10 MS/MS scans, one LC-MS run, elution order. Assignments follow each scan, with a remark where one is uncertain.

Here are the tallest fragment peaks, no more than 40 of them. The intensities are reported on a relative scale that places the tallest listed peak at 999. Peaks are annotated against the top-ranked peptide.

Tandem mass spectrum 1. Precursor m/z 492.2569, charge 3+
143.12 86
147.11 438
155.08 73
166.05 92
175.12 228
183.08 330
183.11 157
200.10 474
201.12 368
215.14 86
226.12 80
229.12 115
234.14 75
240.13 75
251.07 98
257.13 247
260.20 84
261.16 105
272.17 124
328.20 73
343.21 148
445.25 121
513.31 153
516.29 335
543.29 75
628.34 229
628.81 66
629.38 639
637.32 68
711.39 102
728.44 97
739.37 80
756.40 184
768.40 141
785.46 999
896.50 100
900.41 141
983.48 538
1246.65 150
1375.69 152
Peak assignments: none made
Putative peptide: unassigned

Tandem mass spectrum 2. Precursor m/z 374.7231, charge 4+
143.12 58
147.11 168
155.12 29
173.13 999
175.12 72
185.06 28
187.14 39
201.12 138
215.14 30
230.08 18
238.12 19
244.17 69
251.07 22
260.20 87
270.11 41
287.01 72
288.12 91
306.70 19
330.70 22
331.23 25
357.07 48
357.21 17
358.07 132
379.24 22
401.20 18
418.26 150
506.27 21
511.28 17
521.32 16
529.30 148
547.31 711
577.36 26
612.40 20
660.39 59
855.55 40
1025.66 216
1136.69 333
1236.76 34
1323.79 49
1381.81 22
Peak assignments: [(175.12, "y1 +R"), (612.40, "y5"), (306.70, "y5^2+"), (855.55, "y7 +TK(me)"), (1025.66, "y9 +GI"), (577.36, "y10^2+ +Q"), (230.08, "b2 +DN"), (1136.69, "y10-NH3")]
Putative peptide: DNIQGITK(me)PAIRR (85%)
Mass error: +0.2 ppm | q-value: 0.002

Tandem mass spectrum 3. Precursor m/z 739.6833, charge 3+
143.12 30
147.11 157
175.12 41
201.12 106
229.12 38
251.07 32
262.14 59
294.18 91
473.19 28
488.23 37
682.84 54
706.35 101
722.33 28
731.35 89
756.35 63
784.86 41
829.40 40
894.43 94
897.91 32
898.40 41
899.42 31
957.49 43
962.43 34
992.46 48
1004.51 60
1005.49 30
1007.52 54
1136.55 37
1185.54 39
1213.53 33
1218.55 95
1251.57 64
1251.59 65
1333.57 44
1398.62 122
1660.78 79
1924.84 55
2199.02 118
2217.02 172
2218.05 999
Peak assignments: none made
Putative peptide: not identified

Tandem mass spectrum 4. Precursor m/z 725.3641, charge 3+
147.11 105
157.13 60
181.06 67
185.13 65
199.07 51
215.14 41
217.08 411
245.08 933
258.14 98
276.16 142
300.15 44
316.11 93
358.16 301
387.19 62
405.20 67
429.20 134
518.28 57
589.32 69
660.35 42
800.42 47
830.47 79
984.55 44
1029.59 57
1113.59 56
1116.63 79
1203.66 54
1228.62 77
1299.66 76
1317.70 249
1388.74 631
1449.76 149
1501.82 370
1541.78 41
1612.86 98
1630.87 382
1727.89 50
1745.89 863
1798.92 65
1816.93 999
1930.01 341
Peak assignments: [(147.11, "y1 +K"), (276.16, "y2 +E"), (405.20, "y3 +E"), (518.28, "y4 +L"), (589.32, "y5 +A"), (830.47, "y8 +GAL"), (1029.59, "y10 +GK(me)"), (1116.63, "y11 +S"), (1203.66, "y12 +S"), (1317.70, "y13 +N"), (1388.74, "y14 +A"), (1501.82, "y15 +I"), (1630.87, "y16 +E"), (1745.89, "y17 +D"), (1816.93, "y18 +A"), (1930.01, "y19 +L"), (245.08, "b2 +DE"), (358.16, "b3 +L"), (429.20, "b4 +A"), (258.14, "y2-H2O"), (387.19, "y3-H2O"), (1612.86, "y16-H2O"), (1727.89, "y17-H2O"), (1798.92, "y18-H2O"), (217.08, "a2"), (157.13, "internal LA-CO"), (185.13, "internal LA"), (300.15, "internal LAD"), (316.11, "internal ADE")]
Putative peptide: DELADEIANSSGK(me)GALALEEK (85%)
Mass error: -2.1 ppm | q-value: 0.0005

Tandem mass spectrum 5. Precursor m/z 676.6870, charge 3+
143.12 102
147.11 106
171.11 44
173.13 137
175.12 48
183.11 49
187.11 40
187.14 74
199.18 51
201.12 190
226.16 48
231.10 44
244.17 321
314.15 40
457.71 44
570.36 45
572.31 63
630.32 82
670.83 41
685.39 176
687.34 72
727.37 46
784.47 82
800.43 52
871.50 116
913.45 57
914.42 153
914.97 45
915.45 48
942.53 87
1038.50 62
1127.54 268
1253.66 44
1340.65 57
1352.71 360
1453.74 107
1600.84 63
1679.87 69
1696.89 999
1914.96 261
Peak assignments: none made
Putative peptide: unknown

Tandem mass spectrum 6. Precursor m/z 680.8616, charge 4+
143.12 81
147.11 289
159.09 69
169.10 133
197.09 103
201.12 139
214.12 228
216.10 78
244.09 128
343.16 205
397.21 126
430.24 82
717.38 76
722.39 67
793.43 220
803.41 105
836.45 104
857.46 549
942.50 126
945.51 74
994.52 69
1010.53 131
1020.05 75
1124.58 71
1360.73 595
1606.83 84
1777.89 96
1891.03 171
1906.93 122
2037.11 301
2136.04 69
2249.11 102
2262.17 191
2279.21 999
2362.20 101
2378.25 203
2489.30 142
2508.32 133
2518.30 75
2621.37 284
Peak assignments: [(147.11, "y1 +K"), (857.46, "y7"), (994.52, "y8 +H"), (945.51, "y16^2+"), (2037.11, "y17 +F"), (722.39, "y18^3+ +Q"), (2279.21, "y19 +N"), (2378.25, "y20 +V"), (793.43, "y20^3+"), (836.45, "y21^3+ +E"), (2621.37, "y22 +N"), (214.12, "b2 +VN"), (343.16, "b3 +E"), (1010.53, "y17-NH3^2+"), (2262.17, "y19-NH3"), (2489.30, "y21-H2O"), (197.09, "b2-NH3"), (216.10, "internal NE-CO"), (244.09, "internal NE")]
Putative peptide: VNEVNQFAAK(me)LIQEQHPEEELIK (30%)

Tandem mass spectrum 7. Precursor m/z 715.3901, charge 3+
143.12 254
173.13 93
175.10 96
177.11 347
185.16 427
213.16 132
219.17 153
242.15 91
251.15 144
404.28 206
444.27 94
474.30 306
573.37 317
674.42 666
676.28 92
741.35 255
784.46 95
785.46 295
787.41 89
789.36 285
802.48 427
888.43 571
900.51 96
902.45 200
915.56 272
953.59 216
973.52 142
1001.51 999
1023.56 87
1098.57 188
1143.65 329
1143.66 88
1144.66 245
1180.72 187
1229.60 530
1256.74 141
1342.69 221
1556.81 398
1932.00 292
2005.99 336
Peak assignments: [(474.30, "y4"), (573.37, "y5 +V"), (674.42, "y6 +T"), (802.48, "y7 +Q"), (915.56, "y8 +L"), (1143.66, "y10 +PM"), (1256.74, "y11 +L"), (1932.00, "y16"), (213.16, "b2 +VL"), (741.35, "b6"), (888.43, "b7 +F"), (1001.51, "b8 +L"), (1098.57, "b9 +P"), (1229.60, "b10 +M"), (1342.69, "b11 +L"), (143.12, "y1-H2O"), (784.46, "y7-H2O"), (785.46, "y7-NH3"), (185.16, "a2"), (973.52, "a8"), (242.15, "internal LQ")]
Putative peptide: VLDFEHFLPMLQTVAKNK(me) (50%); or VLDFEHFLPMLQTVAK(me)NK (35%)

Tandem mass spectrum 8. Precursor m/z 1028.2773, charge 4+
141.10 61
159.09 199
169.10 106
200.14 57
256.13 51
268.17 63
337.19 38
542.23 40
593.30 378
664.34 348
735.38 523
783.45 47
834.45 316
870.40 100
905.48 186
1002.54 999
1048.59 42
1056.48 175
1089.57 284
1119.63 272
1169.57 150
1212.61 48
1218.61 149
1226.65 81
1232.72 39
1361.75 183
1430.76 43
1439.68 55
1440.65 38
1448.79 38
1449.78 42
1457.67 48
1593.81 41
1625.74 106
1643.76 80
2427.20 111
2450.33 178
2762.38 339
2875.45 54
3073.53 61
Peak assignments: [(664.34, "y6"), (735.38, "y7 +A"), (1169.57, "y20^2+"), (169.10, "b2 +AP"), (337.19, "b4 +AP"), (141.10, "a2"), (256.13, "internal PAS")]
Putative peptide: APAPASAPPGPSEELLRQLEQRLQESC(cam)SVC(cam)LAGLDGFR as its M+3 isotope (55%)

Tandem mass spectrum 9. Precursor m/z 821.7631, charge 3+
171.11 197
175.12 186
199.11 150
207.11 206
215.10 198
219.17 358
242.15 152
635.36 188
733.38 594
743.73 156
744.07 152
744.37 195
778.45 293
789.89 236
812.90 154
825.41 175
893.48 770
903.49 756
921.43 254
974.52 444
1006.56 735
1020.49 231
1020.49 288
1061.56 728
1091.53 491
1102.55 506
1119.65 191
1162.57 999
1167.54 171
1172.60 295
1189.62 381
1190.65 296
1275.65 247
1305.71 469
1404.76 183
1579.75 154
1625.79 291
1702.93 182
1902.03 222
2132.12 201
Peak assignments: [(778.45, "y7"), (893.48, "y8 +D"), (1006.56, "y9 +I"), (1305.71, "y12 +DAL"), (1702.93, "y16"), (1902.03, "y18 +AQ"), (2132.12, "y20 +TE"), (743.73, "y21^3+ +P"), (207.11, "a2")]
Putative peptide: YAPTEAQLNAVDALIDSMSLAK(me)K (30%)

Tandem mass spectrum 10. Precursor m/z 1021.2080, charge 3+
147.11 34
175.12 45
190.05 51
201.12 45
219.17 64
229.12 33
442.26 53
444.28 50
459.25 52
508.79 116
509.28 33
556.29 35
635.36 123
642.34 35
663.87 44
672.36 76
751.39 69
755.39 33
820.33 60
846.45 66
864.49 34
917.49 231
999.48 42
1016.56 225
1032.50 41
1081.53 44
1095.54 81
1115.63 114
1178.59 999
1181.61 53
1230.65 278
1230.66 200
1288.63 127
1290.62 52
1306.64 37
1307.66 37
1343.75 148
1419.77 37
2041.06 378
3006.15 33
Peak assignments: none made
Putative peptide: none found

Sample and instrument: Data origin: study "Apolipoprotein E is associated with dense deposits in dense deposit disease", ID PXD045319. Source species: Homo sapiens. Sample conditions: material: laser-microdissected glomeruli (FFPE kidney biopsy); clinical group: C3 glomerulonephritis. enzyme=trypsin.